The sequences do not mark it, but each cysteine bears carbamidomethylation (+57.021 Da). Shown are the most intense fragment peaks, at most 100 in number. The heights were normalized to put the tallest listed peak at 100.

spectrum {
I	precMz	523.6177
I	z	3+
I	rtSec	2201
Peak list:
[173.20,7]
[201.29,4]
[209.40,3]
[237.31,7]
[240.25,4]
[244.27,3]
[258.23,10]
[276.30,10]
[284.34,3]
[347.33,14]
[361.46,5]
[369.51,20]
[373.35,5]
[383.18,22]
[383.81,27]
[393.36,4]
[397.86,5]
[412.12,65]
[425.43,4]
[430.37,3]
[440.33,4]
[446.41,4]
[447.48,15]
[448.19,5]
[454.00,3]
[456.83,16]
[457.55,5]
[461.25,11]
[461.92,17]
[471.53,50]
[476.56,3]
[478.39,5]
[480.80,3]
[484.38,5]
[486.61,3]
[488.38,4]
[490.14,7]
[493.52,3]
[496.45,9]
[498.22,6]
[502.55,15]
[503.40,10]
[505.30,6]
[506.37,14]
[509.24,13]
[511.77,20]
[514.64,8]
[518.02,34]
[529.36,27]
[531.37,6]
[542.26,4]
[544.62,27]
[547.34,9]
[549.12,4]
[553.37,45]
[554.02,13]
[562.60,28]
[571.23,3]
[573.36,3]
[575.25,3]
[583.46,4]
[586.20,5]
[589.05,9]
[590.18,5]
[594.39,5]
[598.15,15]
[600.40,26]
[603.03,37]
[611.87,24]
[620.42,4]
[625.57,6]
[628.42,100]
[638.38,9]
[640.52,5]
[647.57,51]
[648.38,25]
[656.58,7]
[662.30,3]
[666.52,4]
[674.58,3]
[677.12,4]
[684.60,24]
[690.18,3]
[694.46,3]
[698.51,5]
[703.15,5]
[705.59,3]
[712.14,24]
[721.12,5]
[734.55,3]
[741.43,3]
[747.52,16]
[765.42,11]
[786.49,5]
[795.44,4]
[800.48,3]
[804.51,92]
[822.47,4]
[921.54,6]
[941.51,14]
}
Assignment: TRDGVVHGVTTVAEK [0.99]
Error: -0.3 ppm | Explained intensity: 63% | Bonds covered: 13 of 14 | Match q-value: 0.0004 | Source protein: Alpha-synuclein (SNCA, A0A6J0U1H5) | Protein's organism: Pogona vitticeps | Residues whose order the peaks leave open: D3-G4
Peak assignments: 628.42 is b6; 804.51 is y8; 412.12 is b8++; 647.57 is b13++; 471.53 is y9++; 553.37 is b11-H2O++; 603.03 is b12-H2O++; 518.02 is precursor-H2O+++; 562.60 is b11++; 529.36 is b5; 600.40 is a6; 648.38 is y6; 611.87 is b12++; 712.14 is b14++; 383.18 is b7++; 511.77 is b10++ or y10-H2O++; 747.52 is y7; 347.33 is y3; 941.51 is y9; 765.42 is b7; 461.25 is b9++; 258.23 is b2; 276.30 is y2; 638.38 is b13-H2O++; 547.34 is y5; 921.54 is b9; 240.25 is b2-H2O; 822.47 is b8; 446.41 is y4; 430.37 is b4; 734.55 is y14++

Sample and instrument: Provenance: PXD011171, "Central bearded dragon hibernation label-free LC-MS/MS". Derived from Pogona vitticeps. Tissue homogenized in RIPA buffer with protease inhibitors, trypsin digestion, nanoLC C18 60 min gradient, Orbitrap Fusion Lumos positive DDA, HCD with ion-trap MS2, label-free quantification, Mascot search. The peptides result from digestion with trypsin. Instrument for these spectra: Orbitrap Fusion Lumos. The fragment scans are low resolution (about ±0.5 m/z).